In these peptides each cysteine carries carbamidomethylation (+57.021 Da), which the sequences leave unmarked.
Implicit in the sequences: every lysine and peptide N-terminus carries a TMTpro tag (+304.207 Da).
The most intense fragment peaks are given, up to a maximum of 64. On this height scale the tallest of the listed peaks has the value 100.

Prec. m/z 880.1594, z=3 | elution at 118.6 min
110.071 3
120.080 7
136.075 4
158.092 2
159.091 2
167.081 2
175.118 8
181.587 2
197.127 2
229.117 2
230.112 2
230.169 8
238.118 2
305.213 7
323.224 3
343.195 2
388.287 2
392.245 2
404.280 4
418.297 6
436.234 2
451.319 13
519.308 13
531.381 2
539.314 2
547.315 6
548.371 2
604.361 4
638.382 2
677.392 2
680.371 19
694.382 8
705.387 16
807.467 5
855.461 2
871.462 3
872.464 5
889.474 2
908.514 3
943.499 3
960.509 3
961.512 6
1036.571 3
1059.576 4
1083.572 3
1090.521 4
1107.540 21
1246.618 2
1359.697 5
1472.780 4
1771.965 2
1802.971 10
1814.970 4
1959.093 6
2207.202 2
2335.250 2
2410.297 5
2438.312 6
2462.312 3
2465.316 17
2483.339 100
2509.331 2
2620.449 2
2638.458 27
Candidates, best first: {"GANFITQILLRPGASDLTGSFR": "probable"}
Formula: C112[13C]7H193N31[15N]2O34
Share of listed intensity explained: 33%
Backbone bonds with an ion: 8 of 21
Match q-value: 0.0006
Organism: Mus musculus
Interpreted peaks:
| m/z | ion |
|---|---|
| 2638.458 | prec |
| 1107.540 | y11 |
| 680.371 | y6 |
| 694.382 | b4 |
| 175.118 | y1 |
| 120.080 | F immonium |
| 305.213 | intact tag |
| 547.315 | b3 |
| 1959.093 | b16 |
| 807.467 | b5 |
| 1359.697 | y13-NH3 |
| 1814.970 | y17-NH3 |
| 1472.780 | y14-NH3 |
| 1090.521 | y11-NH3 |
| 908.514 | b6 |
| 1036.571 | b7 |
| 158.092 | y1-NH3 |
| 343.195 | internal ITQ |
| 1246.618 | y12-NH3 |

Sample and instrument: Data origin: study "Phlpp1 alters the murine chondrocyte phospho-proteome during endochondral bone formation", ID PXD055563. Sample: Mus musculus. Sample details: material: chondrocytes; extract: total protein (unenriched); fraction: 02. The protease used was trypsin. Instrument for these spectra: Orbitrap Fusion Lumos.